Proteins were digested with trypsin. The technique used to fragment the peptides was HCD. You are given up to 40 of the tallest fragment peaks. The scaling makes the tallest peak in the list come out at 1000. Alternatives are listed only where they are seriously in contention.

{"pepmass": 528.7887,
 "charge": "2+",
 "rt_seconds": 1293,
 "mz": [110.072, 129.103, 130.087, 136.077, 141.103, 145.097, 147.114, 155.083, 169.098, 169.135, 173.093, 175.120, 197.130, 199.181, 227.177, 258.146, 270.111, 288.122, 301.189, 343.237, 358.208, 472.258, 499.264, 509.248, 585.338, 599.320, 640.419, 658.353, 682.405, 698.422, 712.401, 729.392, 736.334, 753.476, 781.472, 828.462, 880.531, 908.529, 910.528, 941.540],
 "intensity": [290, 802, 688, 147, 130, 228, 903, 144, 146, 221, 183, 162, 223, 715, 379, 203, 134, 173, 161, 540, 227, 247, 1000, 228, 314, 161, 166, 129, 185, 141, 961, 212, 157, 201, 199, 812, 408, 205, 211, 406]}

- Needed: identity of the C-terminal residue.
  K, lysine.

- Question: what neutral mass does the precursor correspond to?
  That works out to 1055.563 Da: (m/z − 1.00728) × 2.

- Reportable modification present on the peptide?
  Negative.

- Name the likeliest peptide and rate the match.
  1. ATDAIINGPGK 99%

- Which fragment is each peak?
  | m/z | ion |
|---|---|
| 147.114 | y1 |
| 129.103 | y1-H2O |
| 130.087 | y1-NH3 |
| 585.338 | y6 |
| 472.258 | y5 |
| 145.097 | a2 |
| 358.208 | y4 |
| 173.093 | b2 |
| 288.122 | b3 |
| 301.189 | y3 |
| 155.083 | b2-H2O |
| 698.422 | y7 |
| 270.111 | b3-H2O |
Probable second peptide in the scan: ILVDRDPVK [z=2] - b2 227.177, y3 343.237, b6 712.401, y6 729.392, y7 828.462, b8 908.529, y8 941.540